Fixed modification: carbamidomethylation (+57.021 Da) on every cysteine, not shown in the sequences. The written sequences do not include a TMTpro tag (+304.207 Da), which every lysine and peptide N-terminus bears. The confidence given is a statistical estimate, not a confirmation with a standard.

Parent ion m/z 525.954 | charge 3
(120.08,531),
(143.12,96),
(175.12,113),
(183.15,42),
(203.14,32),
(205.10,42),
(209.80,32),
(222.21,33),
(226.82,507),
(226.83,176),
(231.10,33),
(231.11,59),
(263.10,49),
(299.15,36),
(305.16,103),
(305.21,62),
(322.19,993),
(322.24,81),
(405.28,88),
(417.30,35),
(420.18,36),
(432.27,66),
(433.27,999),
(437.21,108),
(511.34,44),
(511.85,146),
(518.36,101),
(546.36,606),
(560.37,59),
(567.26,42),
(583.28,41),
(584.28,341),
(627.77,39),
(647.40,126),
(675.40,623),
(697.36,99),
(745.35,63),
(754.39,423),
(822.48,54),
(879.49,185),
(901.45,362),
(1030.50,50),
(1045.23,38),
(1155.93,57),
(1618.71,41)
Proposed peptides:
1. QLEFGLFDFR (prob. 99%)
Chemical formula: C69[13C]7H111N15[15N]2O19
Monoisotopic mass: 1574.8418 Da
Intensity explained: 77%
Bonds covered: 9 of 9
Precursor neutral mass: 1574.840 Da
Residues the ladder does not order: none
Marked peaks: imm. F = 120.08, y1 = 175.12, FG internal = 205.10, FD internal = 263.10, y2-17 = 305.16, tag ion = 305.21, y2 = 322.19, a1 = 405.28, y3-17 = 420.18, b1 = 433.27, y3 = 437.21, a2 = 518.36, b2 = 546.36, y4-17 = 567.26, y4 = 584.28, a3 = 647.40, b3 = 675.40, y5 = 697.36, y6 = 754.39, b5 = 879.49, y7 = 901.45, y8 = 1030.50

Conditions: Protein digestion was performed with trypsin. Data acquired on Orbitrap Fusion Lumos.